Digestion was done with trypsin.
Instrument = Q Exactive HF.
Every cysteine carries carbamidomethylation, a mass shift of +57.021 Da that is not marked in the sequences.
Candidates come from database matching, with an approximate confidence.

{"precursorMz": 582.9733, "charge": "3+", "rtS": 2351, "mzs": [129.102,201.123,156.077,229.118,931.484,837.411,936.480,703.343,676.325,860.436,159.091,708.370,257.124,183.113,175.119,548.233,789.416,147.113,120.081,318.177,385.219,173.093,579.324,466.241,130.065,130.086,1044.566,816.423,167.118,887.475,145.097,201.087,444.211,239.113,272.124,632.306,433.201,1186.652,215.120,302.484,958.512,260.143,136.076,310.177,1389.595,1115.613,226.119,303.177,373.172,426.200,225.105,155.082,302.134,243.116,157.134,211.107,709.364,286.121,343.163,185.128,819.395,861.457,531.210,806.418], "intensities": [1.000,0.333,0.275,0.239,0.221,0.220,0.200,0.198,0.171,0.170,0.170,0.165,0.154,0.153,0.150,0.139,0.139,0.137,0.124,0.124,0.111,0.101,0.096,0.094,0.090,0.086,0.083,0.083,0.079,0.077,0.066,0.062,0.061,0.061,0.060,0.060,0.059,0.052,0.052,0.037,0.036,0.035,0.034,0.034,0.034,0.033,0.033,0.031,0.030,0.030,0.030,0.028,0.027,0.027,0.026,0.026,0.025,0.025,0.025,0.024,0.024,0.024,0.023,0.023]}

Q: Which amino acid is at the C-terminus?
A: Lysine, K.

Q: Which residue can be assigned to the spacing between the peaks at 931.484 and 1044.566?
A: Subtraction gives 113.082, which matches the residue mass of leucine or isoleucine (L/I) (113.084).

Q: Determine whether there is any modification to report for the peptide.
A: No, none.

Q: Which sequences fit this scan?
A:
1) KMTAEAALAALKDDGNK [confident, 99%]

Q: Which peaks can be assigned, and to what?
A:
147.113: y_1
318.177: y_3
433.201: y_4
548.233: y_5
676.325: y_6
789.416: y_7
860.436: y_8
931.484: y_9
466.241: y_9++
1044.566: y_10
1115.613: y_11
1186.652: y_12
260.143: b_2
632.306: b_6
703.343: b_7
816.423: b_8
887.475: b_9
958.512: b_10
129.102: y_1-H2O
130.086: y_1-NH3
531.210: y_5-NH3
243.116: b_2-NH3
272.124: int AEA
302.134: int TAE
343.163: int AEAA
373.172: int TAEA

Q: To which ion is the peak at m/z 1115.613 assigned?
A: Ion: y_11. m/z: 1115.613. Corresponds to the last 11 residues (ALAALKDDGNK), charge 1+.

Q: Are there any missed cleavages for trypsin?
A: Yes, 2: after K1 and K12.

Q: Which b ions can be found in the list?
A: b2, b6, b7, b8, b9 and b10.